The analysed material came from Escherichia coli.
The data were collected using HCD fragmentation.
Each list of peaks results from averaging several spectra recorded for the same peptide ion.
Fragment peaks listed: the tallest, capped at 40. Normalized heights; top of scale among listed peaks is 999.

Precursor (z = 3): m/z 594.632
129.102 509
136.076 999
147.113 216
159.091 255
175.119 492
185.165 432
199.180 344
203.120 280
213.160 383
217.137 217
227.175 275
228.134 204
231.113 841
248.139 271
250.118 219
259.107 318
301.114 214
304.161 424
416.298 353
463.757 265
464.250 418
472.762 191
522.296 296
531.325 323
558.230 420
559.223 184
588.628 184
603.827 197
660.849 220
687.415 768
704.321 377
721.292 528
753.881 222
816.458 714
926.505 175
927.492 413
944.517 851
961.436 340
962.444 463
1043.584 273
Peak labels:
136.076  imm Y
175.119  y1
228.134  internal VQ
248.139  a2
259.107  b2-NH3
301.114  internal GEN
416.298  y3
463.757  y8-H2O++
464.250  y8-NH3++
472.762  y8++
522.296  y9++
531.325  y4
558.230  b5-H2O
588.628  prec-H2O+++
603.827  y10++
660.849  y11++
687.415  y6
721.292  b6-H2O
753.881  y13++
816.458  y7
926.505  y8-H2O
927.492  y8-NH3
944.517  y8
1043.584  y9
Interpretation: QFGENYVQEGVDKIR
Estimated confidence: 0.99
Mods: none
Elemental formula: C78H120N22O26
Backbone bonds with an ion: 10 of 14
From protein: Pyridoxal phosphate homeostasis protein (yggS, P67080)
Residues: 53-67
Order not fixed by the main ion series: Q1-F2, G3-E4, G10-V11, K13-I14